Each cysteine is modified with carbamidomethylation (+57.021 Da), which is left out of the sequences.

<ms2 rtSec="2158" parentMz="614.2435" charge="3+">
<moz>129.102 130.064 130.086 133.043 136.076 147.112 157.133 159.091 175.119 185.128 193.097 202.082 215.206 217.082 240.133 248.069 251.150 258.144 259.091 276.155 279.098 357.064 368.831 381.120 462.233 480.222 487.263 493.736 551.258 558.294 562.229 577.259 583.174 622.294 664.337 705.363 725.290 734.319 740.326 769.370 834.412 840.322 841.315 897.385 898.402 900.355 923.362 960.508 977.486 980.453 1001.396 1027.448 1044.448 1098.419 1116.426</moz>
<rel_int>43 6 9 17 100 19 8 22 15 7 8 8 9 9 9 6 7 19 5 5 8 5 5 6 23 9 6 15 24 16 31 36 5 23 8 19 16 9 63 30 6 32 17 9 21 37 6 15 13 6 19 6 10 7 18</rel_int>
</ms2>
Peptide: KESCGYDTCYDWEK
Reliability: firm
Modified residues: only the fixed ones; Chemical formula: C78H109N19O29S2; Calculated mass: 1839.7080 Da; Bonds covered: 10 of 13; From protein: Complement component C6 (C6, P13671); Location: 859-872; Organism: Homo sapiens
Ion assignments: y1-H2O = 129.102, y1-NH3 = 130.086, C(cam) immonium = 133.043, Y immonium = 136.076, y1 = 147.112, W immonium = 159.091, internal ES = 217.082, b2-H2O = 240.133, internal SC = 248.069, b2 = 258.144, y2 = 276.155, internal YD = 279.098, internal CGY = 381.120, y3 = 462.233, b5 = 562.229, y4 = 577.259, b6 = 725.290, y5 = 740.326, b7 = 840.322, y6 = 900.355, b8-H2O = 923.362, y7 = 1001.396, y8-H2O = 1098.419, y8 = 1116.426

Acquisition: The sample under study is from Homo sapiens. Sample conditions: material: depleted plasma; treatment: adalimumab; clinical group: axial spondyloarthritis, non-responder. Protein cleavage by trypsin. Data acquired on Q Exactive HF.